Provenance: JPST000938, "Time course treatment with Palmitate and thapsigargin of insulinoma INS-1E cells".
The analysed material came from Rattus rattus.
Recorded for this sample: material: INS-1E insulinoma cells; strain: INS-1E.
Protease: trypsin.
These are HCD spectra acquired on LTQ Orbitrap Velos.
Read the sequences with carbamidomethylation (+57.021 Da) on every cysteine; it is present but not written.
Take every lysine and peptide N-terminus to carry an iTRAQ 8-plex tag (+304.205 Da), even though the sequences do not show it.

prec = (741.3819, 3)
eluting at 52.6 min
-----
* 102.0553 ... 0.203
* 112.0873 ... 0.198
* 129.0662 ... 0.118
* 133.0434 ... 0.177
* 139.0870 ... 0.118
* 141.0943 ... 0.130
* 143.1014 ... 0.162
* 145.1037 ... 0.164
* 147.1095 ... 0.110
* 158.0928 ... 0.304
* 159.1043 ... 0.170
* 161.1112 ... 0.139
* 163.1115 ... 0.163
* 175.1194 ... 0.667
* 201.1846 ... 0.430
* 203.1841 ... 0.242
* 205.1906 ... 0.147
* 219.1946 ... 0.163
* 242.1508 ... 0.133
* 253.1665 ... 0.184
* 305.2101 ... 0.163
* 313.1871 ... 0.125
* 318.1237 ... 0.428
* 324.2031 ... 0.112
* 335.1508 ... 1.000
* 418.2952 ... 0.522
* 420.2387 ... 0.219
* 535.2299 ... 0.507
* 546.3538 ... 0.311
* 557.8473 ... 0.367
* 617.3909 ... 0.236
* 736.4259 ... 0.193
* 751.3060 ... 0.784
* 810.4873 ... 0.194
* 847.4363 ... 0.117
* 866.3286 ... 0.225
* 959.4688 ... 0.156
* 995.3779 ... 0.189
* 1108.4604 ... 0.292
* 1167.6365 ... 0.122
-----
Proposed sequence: IQALRLDIEDSEAECR 99%
PTMs: only the fixed ones
Formula: C85[13C]7H156N27[15N]O33S
Calculated mass: 2221.1316 Da
Precursor error: -3.5 ppm
Backbone bonds with an ion: 10 of 15
From protein: Microtubule-actin cross-linking factor 1 (Macf1, D3ZHV2)
Protein positions: 3107-3122
Observed mass: 2221.124 Da
Order not fixed by the main ion series: L4-D7, S11-E12, A13-E14
Fragment ions: 102.0553 [immonium E], 112.0873 [immonium R-NH3], 133.0434 [immonium C(cam)], 158.0928 [y1-NH3], 175.1194 [y1], 305.2101 [cleaved tag], 313.1871 [internal-QAL], 318.1237 [y2-NH3], 335.1508 [y2], 418.2952 [b1], 535.2299 [y4], 546.3538 [b2], 557.8473 [b7(2+)], 617.3909 [b3], 736.4259 [b10(2+)], 751.3060 [y6], 866.3286 [y7], 995.3779 [y8], 1108.4604 [y9]